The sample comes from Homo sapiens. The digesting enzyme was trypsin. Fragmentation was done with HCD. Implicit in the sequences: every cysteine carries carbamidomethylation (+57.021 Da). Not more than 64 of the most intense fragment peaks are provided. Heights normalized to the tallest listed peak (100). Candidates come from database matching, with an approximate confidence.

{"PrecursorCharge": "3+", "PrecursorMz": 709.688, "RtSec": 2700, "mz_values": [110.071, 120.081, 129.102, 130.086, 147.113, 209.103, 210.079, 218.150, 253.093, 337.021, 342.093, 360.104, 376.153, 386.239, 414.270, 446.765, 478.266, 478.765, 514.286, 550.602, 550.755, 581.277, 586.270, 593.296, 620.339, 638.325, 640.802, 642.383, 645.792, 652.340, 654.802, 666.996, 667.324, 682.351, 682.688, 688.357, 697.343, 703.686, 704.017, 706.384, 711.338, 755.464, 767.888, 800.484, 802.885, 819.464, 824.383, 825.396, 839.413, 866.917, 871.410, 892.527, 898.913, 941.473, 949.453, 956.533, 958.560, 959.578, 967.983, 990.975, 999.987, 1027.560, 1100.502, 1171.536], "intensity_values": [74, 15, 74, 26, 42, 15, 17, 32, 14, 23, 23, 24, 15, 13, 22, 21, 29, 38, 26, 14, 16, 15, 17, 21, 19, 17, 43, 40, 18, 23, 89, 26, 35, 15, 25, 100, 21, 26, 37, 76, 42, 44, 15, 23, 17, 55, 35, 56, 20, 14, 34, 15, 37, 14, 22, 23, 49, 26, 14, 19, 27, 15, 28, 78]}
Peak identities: y1 at 147.113; y2 at 218.150; y4 at 478.266; y5 at 593.296; y6 at 706.384; y7 at 819.464; y8 at 956.533; y8++ at 478.765; y9 at 1027.560; y9++ at 514.286; y11++ at 652.340; y14++ at 802.885; y15++ at 871.410; y17++ at 949.453; y18++ at 999.987; b4 at 386.239; b6 at 638.325; b8 at 824.383; b10 at 1100.502; b10++ at 550.755; b11 at 1171.536; b11++ at 586.270; b12++ at 654.802; b13++ at 711.338; b14++ at 767.888; b15++ at 825.396; b16++ at 898.913; b18++ at 990.975; y1-H2O at 129.102; y1-NH3 at 130.086; y4-CH4SO at 414.270; y6-CH4SO at 642.383; y7-CH4SO at 755.464; y8-CH4SO at 892.527; y8-CH4SO++ at 446.765; y11-CH4SO++ at 620.339; y15-CH4SO++ at 839.413; y18-CH4SO++ at 967.983; b12-H2O++ at 645.792; precursor-CH4SO+++ at 688.357; precursor-H2O+++ at 703.686; precursor-NH3+++ at 704.017; internal-AH at 209.103; internal-HD at 253.093; internal-IDM[Oxidation] at 376.153; imm. H at 110.071; imm. F at 120.081
Possible sequences:
1. KTGVHDADFEAHIIDM[Oxidation]LAK - 99%
Modifications: oxidation on M16; Formula: C93H147N25O30S; Protein: CMP-N-acetylneuraminate-beta-galactosamide-alpha-2,3-sialyltransferase 2 (ST3GAL2, Q16842); Position in protein: 322-340; Organism: Homo sapiens; Order not fixed by the main ion series: G3-V4, A7-D8, F9-E10